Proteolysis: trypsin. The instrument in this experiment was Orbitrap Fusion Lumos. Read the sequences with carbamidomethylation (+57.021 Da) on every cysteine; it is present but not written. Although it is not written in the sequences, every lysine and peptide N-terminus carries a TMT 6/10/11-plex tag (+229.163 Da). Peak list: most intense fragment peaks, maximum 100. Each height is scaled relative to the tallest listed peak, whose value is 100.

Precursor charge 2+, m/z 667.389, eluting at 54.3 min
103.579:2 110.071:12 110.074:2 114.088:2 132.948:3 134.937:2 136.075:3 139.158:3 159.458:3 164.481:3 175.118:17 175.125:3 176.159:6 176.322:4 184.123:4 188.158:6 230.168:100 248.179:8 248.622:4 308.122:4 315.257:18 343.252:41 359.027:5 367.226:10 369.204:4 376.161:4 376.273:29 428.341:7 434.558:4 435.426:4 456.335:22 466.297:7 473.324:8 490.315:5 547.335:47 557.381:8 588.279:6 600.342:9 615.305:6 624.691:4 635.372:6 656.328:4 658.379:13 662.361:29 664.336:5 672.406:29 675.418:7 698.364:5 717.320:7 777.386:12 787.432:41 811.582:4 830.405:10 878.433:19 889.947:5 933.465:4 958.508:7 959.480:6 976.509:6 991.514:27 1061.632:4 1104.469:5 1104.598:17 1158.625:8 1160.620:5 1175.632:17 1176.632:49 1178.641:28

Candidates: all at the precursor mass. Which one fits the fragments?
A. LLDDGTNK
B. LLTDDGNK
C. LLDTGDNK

B, LLTDDGNK. Count the b and y ions that match: 7 for A, 12 for B and 9 for C.

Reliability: 0.99
Fragment matches: 376.273 y1; 490.315 y2; 547.335 y3; 662.361 y4; 777.386 y5; 878.433 y6; 991.514 y7; 343.252 b1; 456.335 b2; 557.381 b3; 672.406 b4; 787.432 b5; 315.257 a1; 428.341 a2; 658.379 precursor-H2O 2+; 230.168 whole tag